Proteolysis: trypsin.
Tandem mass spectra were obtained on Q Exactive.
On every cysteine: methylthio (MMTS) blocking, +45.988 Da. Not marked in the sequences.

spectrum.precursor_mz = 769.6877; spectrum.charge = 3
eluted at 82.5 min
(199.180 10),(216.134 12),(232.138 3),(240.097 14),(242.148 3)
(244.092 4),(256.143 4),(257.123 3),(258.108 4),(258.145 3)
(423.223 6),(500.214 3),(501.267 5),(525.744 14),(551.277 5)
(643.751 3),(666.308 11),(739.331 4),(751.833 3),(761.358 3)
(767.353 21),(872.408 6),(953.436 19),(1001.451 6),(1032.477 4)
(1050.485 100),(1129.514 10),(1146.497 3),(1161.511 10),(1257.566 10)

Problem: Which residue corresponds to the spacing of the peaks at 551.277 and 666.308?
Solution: gap=115.031; residue=aspartate (D); residue mass=115.027

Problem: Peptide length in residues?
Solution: The peptide is 19 residues long.

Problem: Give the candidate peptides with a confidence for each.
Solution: SKEGVNEQEQQPWTDQFEK - near certain, 99%

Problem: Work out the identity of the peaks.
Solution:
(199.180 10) [unassigned],(216.134 12) [b2],(232.138 3) [unassigned],(240.097 14) [internal EQ-H2O],(242.148 3) [unassigned]
(244.092 4) [internal NE],(256.143 4) [unassigned],(257.123 3) [internal QQ],(258.108 4) [internal EQ],(258.145 3) [y2-H2O]
(423.223 6) [y3],(500.214 3) [internal PWTD],(501.267 5) [b5],(525.744 14) [y8(2+)],(551.277 5) [y4]
(643.751 3) [unassigned],(666.308 11) [y5],(739.331 4) [unassigned],(751.833 3) [unassigned],(761.358 3) [unassigned]
(767.353 21) [y6],(872.408 6) [b8],(953.436 19) [y7],(1001.451 6) [b9],(1032.477 4) [y8-H2O]
(1050.485 100) [y8],(1129.514 10) [b10],(1146.497 3) [unassigned],(1161.511 10) [y9-NH3],(1257.566 10) [b11]

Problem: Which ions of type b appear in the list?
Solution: b2, b5, b8, b9, b10 and b11.

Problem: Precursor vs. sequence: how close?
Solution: The m/z calculates to 769.6890, so the error is -1.7 ppm.

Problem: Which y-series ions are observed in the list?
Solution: y3, y4, y5, y6, y7 and y8.